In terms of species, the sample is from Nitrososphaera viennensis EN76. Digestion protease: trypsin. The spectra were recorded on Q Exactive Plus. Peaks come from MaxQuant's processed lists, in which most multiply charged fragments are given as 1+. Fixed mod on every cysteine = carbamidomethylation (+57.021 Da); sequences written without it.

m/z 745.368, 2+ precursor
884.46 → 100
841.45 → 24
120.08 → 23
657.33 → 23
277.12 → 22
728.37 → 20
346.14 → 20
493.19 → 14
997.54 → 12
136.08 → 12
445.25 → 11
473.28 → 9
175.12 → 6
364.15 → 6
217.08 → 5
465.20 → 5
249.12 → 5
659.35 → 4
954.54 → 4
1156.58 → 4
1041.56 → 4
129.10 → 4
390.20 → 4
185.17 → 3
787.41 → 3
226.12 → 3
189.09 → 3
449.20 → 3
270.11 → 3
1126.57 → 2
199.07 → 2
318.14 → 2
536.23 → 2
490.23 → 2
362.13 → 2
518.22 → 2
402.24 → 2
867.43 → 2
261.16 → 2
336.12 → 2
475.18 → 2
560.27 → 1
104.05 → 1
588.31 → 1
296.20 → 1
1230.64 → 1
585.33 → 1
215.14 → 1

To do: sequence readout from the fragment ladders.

Since the precursor at m/z 745.368 has charge 2+, its neutral mass is 1488.721 Da.

y series, C-terminal end first, starting from the mass of water plus a proton (19.018):
y1 175.12: +156.10 = R
y3 402.24: +227.12 = a gap, perhaps A + R, or L/I + N, or Q + V
y4 473.28: +71.04 = A
y5 588.31: +115.03 = D
y6 659.35: +71.04 = A
y7 787.41: +128.06 = Q
y8 884.46: +97.05 = P
y9 997.54: +113.08 = L/I
Step from the last y ion to MH+: 492.19 = residues not identified by this step

With a proton (1.007) as the starting point, the b ladder from the N-terminus reads:
b2 217.08: +216.07 = a gap, perhaps D + T, or E + S
b3 364.15: +147.07 = F
b4 493.19: +129.04 = E

Result: {216.07}FELPQADA{227.12}R, incomplete where a mass is shown. L is written for L/I.

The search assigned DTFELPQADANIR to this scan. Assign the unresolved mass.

216.07 = DT (calculated 216.075)
227.12 = NI (calculated 227.127)
Peptide mass: 1488.721 Da (calculated).

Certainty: almost certain, 99%
What each peak is: immonium F at 120.08, y1 at 175.12, a2 at 189.09, b2-H2O at 199.07, b2 at 217.08, int PQ at 226.12, int TF at 249.12, int FE at 277.12, b3-H2O at 346.14, b3 at 364.15, int FEL at 390.20, y3 at 402.24, a4 at 465.20, y4 at 473.28, b4-H2O at 475.18, b4 at 493.19, y5 at 588.31, y6 at 659.35, y7 at 787.41, y8-NH3 at 867.43, y8 at 884.46, y9 at 997.54